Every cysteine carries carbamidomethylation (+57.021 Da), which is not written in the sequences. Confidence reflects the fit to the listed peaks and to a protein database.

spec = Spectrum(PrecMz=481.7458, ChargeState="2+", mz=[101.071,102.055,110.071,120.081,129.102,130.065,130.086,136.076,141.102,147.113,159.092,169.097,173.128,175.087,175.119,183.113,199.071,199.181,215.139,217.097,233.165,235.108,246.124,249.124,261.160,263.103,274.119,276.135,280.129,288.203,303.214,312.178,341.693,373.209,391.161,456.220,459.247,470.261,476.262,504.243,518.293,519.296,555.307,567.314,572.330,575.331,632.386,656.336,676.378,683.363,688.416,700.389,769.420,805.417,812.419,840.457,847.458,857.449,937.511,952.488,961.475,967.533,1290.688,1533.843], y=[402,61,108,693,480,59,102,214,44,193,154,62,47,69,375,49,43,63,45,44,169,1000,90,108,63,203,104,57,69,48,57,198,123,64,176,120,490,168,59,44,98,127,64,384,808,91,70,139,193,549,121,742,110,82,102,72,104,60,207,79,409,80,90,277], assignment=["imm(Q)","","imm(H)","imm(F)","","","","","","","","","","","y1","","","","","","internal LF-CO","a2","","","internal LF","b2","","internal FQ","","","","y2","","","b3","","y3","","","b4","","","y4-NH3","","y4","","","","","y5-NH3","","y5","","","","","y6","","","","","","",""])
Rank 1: DFQLFHR
Estimated confidence: firm, 99%
Also possible: nothing close
Mods: none | Theoretical neutral mass: 961.4770 Da | Error: +0.0 ppm | Share of listed intensity explained: 53% | Precursor neutral mass: 961.477 Da

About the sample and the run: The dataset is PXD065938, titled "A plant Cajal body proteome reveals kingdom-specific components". The material is from Nicotiana benthamiana. Sample conditions: material: leaf nuclear fractions and isolated Cajal bodies; extract: fluorescence-activated sorted nuclei and particles, crosslink reversed; method: label-free, Orbitrap Exploris 480, top20 HCD; pooled peak list. The enzyme used for digestion was trypsin. Fragment peaks have been charge-reduced to 1+ wherever their charge could be determined.